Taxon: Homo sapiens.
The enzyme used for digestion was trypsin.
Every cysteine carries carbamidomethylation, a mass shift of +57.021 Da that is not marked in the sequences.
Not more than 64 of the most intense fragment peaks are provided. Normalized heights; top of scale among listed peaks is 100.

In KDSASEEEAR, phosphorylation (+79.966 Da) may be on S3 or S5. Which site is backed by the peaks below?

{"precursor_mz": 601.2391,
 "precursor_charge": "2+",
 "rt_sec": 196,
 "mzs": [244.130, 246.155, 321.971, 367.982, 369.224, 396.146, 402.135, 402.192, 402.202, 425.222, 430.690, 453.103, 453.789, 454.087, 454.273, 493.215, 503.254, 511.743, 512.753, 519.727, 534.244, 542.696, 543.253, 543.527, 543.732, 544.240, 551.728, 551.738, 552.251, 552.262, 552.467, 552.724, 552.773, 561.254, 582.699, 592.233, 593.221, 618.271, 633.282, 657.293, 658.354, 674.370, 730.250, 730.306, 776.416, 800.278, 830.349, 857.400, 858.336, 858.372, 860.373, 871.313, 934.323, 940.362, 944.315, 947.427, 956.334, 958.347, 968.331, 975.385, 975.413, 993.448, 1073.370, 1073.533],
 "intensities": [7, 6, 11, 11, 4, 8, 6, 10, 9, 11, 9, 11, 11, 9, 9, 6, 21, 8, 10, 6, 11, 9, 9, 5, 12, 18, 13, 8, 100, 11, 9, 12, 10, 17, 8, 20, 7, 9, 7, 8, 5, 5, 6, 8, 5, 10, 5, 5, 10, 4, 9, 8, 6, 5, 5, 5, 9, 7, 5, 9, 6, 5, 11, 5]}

The site turns out to be S5: KDSAS(+79.97)EEEAR. b4 at 402.202, y6 at 800.278 and y7 at 871.313 can be explained by S5 but not by S3.

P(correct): 0.98
Explained peaks: 244.130 b2, 246.155 y2, 402.202 b4, 430.690 y8-H3PO4++, 552.251 precursor-H3PO4++, 592.233 precursor-H2O++, 633.282 y5, 800.278 y6, 858.336 b8-H3PO4, 860.373 y8-H3PO4, 871.313 y7, 956.334 b8, 958.347 y8, 975.413 y9-H3PO4, 1073.370 y9